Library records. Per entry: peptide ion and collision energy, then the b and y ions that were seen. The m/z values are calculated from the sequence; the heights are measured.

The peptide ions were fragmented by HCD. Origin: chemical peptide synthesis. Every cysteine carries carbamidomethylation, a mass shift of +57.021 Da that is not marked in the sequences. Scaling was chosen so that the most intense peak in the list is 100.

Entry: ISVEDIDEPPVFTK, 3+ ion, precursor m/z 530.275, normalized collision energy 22
147.113 8 y1
201.123 34 b2
344.705 91 y6²⁺
429.234 16 b4
544.261 57 b5
591.350 30 y5
657.345 17 b6
688.403 100 y6
772.372 60 b7
817.445 19 y7
901.415 18 b8
932.472 22 y8

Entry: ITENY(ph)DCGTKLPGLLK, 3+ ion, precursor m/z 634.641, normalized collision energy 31
147.113 56 y1
187.144 58 y3²⁺
215.139 36 b2
260.197 31 y2
373.281 6 y3
430.302 5 y4
458.225 1 b4
527.355 100 y5
543.821 30 y10²⁺
601.334 13 y11²⁺
640.439 23 y6
722.849 23 y12²⁺
765.321 3 b13²⁺
768.534 10 y7
779.870 71 y13²⁺
844.392 30 y14²⁺
869.582 6 y8
894.916 82 y15²⁺
926.603 9 y9
1086.634 12 y10
1201.661 8 y11
1262.476 8 b10
1529.634 2 b13

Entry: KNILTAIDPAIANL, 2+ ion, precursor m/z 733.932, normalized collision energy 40
132.102 14 y1
243.145 17 b2
246.145 55 y2
317.182 14 y3
356.229 36 b3
377.745 5 b7²⁺
430.266 3 y4
435.258 12 b8²⁺
469.313 38 b4
483.785 30 b9²⁺
519.303 3 b10²⁺
570.361 18 b5
598.356 7 y6
641.398 54 b6
754.482 42 b7
869.509 100 b8
966.562 3 b9
1037.599 82 b10
1150.683 5 b11
1221.720 1 b12

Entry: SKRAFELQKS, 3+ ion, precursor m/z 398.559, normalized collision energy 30
106.050 44 y1
216.134 13 b2
234.145 63 y2
238.147 5 y4²⁺
295.674 24 b5²⁺
360.195 62 b6²⁺
362.203 20 y3
372.235 14 b3
416.737 71 b7²⁺
443.272 13 b4
475.287 36 y4
480.767 39 b8²⁺
489.772 27 y8²⁺
544.814 10 b9²⁺
553.819 40 y9²⁺
590.341 33 b5
604.330 16 y5
719.383 100 b6
832.468 46 b7
960.526 24 b8

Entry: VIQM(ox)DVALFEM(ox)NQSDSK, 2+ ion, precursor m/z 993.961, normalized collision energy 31
147.113 7 y1
213.160 28 b2
234.145 38 y2
341.218 51 b3
349.172 14 y3
436.204 40 y4
488.254 11 b4
564.262 17 y5
603.281 42 b5
643.290 6 y11²⁺
678.305 31 y6
702.349 22 b6
773.386 25 b7
825.341 33 y7
886.470 12 b8
954.383 58 y8
1033.539 6 b9
1101.452 100 y9
1214.536 71 y10
1285.573 95 y11
1384.641 20 y12
1499.668 22 y13
1646.704 8 y14

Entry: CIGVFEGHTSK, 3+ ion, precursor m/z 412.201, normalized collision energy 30
147.113 16 y1
234.145 9 y2
236.629 5 y4²⁺
265.140 10 y5²⁺
274.122 18 b2
329.661 3 y6²⁺
331.143 17 b3
335.193 22 y3
403.196 64 y7²⁺
430.212 6 b4
452.730 7 y8²⁺
472.251 14 y4
481.241 23 y9²⁺
529.273 66 y5
658.315 57 y6
805.384 100 y7
904.452 2 y8
961.474 9 y9